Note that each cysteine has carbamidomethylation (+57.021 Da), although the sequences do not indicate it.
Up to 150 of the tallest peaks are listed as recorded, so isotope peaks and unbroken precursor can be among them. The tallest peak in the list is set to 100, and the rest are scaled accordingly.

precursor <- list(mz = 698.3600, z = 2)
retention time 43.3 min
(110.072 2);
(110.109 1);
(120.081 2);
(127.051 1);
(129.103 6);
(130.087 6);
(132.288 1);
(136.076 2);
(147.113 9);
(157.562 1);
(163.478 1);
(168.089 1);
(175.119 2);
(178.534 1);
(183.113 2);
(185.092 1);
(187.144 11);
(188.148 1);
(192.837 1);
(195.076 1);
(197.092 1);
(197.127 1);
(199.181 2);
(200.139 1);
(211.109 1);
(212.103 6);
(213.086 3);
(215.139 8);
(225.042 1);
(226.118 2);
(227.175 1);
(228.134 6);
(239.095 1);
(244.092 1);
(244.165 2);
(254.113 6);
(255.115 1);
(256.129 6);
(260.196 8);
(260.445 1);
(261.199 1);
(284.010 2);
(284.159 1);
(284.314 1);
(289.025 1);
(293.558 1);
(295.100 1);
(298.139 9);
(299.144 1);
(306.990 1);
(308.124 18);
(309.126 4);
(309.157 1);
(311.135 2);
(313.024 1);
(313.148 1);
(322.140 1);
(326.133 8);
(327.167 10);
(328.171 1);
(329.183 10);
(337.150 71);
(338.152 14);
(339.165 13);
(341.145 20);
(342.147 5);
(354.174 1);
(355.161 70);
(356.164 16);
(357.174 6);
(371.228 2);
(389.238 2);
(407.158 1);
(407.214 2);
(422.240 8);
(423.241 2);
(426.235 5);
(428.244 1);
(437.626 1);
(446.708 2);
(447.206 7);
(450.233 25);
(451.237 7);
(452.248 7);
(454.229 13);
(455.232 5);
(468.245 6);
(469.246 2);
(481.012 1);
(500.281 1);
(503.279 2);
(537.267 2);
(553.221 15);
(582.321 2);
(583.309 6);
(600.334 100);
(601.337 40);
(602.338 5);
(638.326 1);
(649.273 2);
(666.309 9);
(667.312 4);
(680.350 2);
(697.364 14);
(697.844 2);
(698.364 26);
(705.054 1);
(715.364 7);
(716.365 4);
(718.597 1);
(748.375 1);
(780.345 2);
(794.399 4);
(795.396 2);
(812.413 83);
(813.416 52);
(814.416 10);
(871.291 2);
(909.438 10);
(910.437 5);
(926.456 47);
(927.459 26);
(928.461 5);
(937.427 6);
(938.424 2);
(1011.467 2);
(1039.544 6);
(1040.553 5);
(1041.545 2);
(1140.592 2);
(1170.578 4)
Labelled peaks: y1-18 = 129.10, y1-17 = 130.09, y1 = 147.11, PD-28 internal = 185.09, TL-28 internal = 187.14, TL-28 internal isotope = 188.15, TL-18 internal = 197.13, NP internal = 212.10, PD internal = 213.09, TL internal = 215.14, a2 = 228.13, NE internal = 244.09, b2 = 256.13, y2 = 260.20, y2 isotope = 261.20, a3 = 329.18, b3-18 = 339.17, PNE internal = 341.15, PNE internal isotope = 342.15, b3 = 357.17, y3-18 = 371.23, y3 = 389.24, TLNP internal = 426.24, b4-18 = 452.25, PNEI internal = 454.23, PNEI internal isotope = 455.23, y4 = 503.28, PDPNE internal = 553.22, y5-18 = 582.32, y5-17 = 583.31, y5 = 600.33, y5 isotope = 601.34, y5 2nd isotope = 602.34, PDPNEI internal = 666.31, PDPNEI internal isotope = 667.31, y6 = 715.36, y6 isotope = 716.37, y7-18 = 794.40, y7-18 isotope = 795.40, y7 = 812.41, y7 isotope = 813.42, y7 2nd isotope = 814.42, y8-17 = 909.44, y8-17 isotope = 910.44, y8 = 926.46, y8 isotope = 927.46, y8 2nd isotope = 928.46, y9 = 1039.54, y9 isotope = 1040.55, y10 = 1140.59
Sequences that fit:
1) (+42.01)-NVTLNPDPNEIK - 0.99
Modified residues: acetylation on the N-terminus
Formula: C60H98N16O22
Monoisotopic mass: 1394.7042 Da
Protein: Isopentenyl-diphosphate Delta-isomerase 1 (IDI1, Q13907)
Taxon: Homo sapiens
Order not shown by the fragments: N1-V2

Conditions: Sample organism: Homo sapiens. Proteins were proteolysed with trypsin. Fragment ions were generated by HCD.